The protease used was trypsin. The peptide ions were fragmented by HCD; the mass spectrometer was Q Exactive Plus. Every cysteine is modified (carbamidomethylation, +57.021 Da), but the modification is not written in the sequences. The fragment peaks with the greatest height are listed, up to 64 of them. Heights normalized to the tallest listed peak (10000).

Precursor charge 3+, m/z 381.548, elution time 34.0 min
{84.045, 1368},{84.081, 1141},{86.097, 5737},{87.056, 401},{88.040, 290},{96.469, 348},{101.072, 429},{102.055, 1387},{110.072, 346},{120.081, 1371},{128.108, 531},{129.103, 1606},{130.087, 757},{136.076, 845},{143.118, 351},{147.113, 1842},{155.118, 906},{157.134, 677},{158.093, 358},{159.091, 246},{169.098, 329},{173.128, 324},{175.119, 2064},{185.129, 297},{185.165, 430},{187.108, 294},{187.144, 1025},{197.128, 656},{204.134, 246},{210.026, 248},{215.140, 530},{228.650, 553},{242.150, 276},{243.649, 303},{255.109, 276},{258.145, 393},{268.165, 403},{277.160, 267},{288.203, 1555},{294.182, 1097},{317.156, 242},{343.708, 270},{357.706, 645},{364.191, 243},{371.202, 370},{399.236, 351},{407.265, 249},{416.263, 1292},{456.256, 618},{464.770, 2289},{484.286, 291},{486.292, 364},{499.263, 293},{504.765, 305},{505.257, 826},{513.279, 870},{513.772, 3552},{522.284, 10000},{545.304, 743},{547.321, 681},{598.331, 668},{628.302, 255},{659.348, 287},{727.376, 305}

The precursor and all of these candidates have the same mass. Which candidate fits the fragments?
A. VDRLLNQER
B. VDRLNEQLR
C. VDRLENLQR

B

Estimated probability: 0.99
Labelled peaks: 84.045 is imm(E-H2O), 86.097 is imm(L/I), 87.056 is imm(N), 88.040 is imm(D), 101.072 is imm(Q), 102.055 is imm(E), 158.093 is y1-NH3, 175.119 is y1, 187.108 is a2, 242.150 is internal QL, 288.203 is y2, 364.191 is b6++, 371.202 is b3, 399.236 is y3-NH3, 416.263 is y3, 456.256 is y7-NH3++, 464.770 is y7++, 484.286 is b4, 499.263 is internal DRLN, 513.279 is y8-H2O++, 513.772 is y8-NH3++, 522.284 is y8++, 545.304 is y4, 598.331 is b5, 659.348 is y5, 727.376 is b6